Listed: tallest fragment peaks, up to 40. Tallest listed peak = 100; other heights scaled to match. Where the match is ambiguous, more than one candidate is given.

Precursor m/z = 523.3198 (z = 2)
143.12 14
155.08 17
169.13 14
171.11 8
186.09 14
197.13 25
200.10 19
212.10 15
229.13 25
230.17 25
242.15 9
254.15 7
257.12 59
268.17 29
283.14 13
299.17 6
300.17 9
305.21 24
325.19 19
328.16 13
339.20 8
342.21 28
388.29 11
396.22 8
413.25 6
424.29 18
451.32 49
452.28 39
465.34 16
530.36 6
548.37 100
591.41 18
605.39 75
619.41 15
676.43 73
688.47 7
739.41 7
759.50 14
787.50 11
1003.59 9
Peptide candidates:
#1 GAAGIAGPK(tmtpro) (confident, 99%)
PTMs: a TMTpro tag on K9
Chemical formula: C40[13C]7H81N11[15N]2O13
Mass error: -0.2 ppm
Explained intensity: 56%
Backbone bonds with an ion: 6 of 8
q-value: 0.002
Protein match: Collagen alpha-1(II) chain (Col2a1, P28481)
Organism: Mus musculus
Precursor neutral mass: 1044.625 Da
Residues whose order the peaks leave open: G1-A3
Peak assignments:
* 451.32 = y1+
* 548.37 = y2+
* 605.39 = y3+
* 676.43 = y4+
* 200.10 = b3+
* 257.12 = b4+
* 530.36 = y2-H2O+
* 229.13 = a4+
* 143.12 = int GI-CO
* 155.08 = int GP
* 171.11 = int GI
* 242.15 = int AGI
* 299.17 = int GIAG
* 339.20 = int IAGP
* 305.21 = intact tag

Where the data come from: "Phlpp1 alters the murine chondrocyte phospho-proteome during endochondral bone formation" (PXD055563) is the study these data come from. Sample: Mus musculus. Experimental condition: material: chondrocytes; extract: total protein (unenriched); fraction: 10. Digestion was done with trypsin. Instrument used: Orbitrap Fusion Lumos.